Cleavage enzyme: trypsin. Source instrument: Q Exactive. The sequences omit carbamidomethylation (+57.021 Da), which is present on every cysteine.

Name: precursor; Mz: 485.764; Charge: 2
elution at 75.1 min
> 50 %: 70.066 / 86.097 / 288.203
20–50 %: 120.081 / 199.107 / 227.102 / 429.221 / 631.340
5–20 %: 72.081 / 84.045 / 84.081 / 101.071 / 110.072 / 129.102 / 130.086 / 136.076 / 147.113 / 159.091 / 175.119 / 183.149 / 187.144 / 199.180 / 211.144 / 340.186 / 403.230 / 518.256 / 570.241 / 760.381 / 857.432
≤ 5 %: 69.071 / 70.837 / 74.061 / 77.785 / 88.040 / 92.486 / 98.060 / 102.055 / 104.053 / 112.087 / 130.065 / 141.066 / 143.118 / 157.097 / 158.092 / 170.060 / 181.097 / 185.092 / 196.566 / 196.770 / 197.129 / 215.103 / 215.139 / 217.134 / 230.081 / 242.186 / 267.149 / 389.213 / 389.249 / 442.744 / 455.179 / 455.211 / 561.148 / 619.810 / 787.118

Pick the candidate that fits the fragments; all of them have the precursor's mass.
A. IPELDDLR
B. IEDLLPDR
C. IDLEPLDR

The peptide is IPELDDLR (A).

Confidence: almost certain
Identified fragments: 86.097 immonium L/I, 70.066 immonium P, 288.203 y2, 227.102 PE internal, 631.340 y5, 429.221 y7^2+, 199.107 PE-CO internal, 760.381 y6, 175.119 y1, 518.256 y4, 570.241 PELDD internal, 340.186 b3, 183.149 a2, 403.230 y3, 84.045 immonium E-H2O, 857.432 y7, 211.144 b2, 102.055 immonium E, 112.087 immonium R-NH3, 158.092 y1-NH3, 455.211 PELD internal, 88.040 immonium D